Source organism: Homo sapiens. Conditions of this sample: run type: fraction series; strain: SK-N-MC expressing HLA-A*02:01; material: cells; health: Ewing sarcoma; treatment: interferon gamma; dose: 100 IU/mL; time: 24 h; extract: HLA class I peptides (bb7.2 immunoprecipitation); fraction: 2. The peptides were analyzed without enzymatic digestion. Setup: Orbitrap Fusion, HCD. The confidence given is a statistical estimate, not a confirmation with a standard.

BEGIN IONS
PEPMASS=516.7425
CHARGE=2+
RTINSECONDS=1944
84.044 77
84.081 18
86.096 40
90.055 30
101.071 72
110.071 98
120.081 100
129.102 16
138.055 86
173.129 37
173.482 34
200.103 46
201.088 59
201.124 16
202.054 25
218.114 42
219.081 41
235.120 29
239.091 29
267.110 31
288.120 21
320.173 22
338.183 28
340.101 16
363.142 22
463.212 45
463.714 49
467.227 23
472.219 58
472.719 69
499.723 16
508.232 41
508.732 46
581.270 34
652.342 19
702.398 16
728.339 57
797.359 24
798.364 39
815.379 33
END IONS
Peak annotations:
90.055	y1 +A
218.114	y2 +Q
201.124	b2 +SI
338.183	b3 +H
467.227	b4 +E
581.270	b5 +N
728.339	b6 +F
815.379	b7 +S
472.219	b8^2 +Q
200.103	y2-18
201.088	y2-17
288.120	y3-17
320.173	b3-18
797.359	b7-18
463.212	b8-18^2
173.129	a2
508.232	precursor-17^2
267.110	int. HE
84.044	immonium E-18
86.096	immonium L/I
101.071	immonium Q
110.071	immonium H
120.081	immonium F
463.714	b8-18^2 iso1
472.719	b8^2 iso1
508.732	precursor-17^2 iso1
Best hit: SIHENFSQA
Conf.: 99%
PTMs: none | Formula: C44H65N13O16 | Theoretical neutral mass: 1031.4672 Da | Precursor mass error: +3.1 ppm | Matched intensity: 75% | Protein match: Coiled-coil domain-containing protein 93 (CCDC93, Q567U6) | Protein's organism: Homo sapiens | Residues whose order the peaks leave open: S1-I2